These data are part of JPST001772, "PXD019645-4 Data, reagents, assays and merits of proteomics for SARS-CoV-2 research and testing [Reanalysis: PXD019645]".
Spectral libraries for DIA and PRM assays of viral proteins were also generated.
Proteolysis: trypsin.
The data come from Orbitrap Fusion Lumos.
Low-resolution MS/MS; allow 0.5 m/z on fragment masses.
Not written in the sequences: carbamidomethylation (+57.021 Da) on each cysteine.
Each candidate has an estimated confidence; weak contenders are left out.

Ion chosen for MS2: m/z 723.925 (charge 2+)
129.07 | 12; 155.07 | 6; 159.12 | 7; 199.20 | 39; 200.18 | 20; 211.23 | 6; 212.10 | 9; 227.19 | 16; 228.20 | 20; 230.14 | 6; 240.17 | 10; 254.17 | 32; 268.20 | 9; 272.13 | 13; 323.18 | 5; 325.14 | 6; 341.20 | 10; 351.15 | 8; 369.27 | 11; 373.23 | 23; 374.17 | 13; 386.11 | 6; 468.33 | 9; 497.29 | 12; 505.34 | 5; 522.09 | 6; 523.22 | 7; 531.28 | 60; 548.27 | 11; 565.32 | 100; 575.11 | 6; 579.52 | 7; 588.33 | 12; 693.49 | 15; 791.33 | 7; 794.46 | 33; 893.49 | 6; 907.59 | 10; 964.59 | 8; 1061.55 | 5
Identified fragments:
468.33 → y4
565.32 → y5
693.49 → y6
794.46 → y7
907.59 → y8
964.59 → y9
1061.55 → y10
531.28 → y10 2+
159.12 → b2
386.11 → b4
548.27 → y5-NH3
369.27 → b4-NH3
523.22 → b6-NH3
254.17 → b3-H2O or y2-H2O
272.13 → y2 or b3
588.33 → y11 2+ or b12 2+
Likeliest peptide: GTLNPGLTKPPVPR
P(correct): 99%
Mods: none
Elemental formula: C65H111N19O18
Cleavages seen: 8 of 13
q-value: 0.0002
Observed mass: 1445.835 Da